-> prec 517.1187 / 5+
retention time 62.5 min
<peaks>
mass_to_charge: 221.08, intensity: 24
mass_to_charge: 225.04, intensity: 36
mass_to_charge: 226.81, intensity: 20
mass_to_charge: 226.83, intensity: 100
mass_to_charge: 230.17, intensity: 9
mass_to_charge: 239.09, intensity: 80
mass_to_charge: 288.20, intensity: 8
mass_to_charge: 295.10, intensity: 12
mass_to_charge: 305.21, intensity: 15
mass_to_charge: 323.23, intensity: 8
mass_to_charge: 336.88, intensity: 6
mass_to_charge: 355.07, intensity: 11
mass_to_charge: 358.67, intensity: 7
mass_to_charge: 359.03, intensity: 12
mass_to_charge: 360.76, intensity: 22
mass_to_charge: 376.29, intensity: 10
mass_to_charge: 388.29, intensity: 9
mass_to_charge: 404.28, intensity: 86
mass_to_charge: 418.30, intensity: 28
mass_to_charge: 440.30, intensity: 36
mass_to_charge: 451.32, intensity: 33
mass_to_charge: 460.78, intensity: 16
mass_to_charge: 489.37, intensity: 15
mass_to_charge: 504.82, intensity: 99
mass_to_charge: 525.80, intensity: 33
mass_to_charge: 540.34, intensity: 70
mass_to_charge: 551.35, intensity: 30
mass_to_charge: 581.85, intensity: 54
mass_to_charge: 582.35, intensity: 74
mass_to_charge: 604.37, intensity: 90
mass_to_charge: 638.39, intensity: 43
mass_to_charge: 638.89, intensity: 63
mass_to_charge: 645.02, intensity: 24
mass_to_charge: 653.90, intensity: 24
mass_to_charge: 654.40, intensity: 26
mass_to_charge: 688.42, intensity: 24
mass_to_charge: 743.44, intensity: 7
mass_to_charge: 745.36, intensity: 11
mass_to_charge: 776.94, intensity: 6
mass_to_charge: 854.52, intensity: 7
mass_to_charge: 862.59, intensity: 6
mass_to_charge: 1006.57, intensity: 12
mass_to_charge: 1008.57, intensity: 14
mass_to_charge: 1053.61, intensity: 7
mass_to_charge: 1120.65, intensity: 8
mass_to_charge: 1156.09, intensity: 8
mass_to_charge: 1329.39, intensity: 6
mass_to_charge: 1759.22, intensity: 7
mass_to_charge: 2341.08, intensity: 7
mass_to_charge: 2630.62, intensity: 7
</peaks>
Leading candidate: [TMTpro]-AK[TMTpro]AEAQVIIEQANK[TMTpro]R (99%)
Modifications: a TMTpro tag on the N-terminus, a TMTpro tag on K2 and a TMTpro tag on K14 | Calculated monoisotopic mass: 2580.5533 Da | Error: +1.5 ppm | Explained intensity: 45%
Interpreted peaks:
mz,ion
305.21,cleaved tag
440.30,b3^2
460.78,y5^2
504.82,b4^2
540.34,b5^2
581.85,y7^2
582.35,y7^2 isotope
604.37,b6^2
638.39,y8^2
638.89,y8^2 isotope
653.90,b7^2
654.40,b7^2 isotope
743.44,y10-17^2

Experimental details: The sample was digested using trypsin. Mass spectrometer: Orbitrap Fusion Lumos.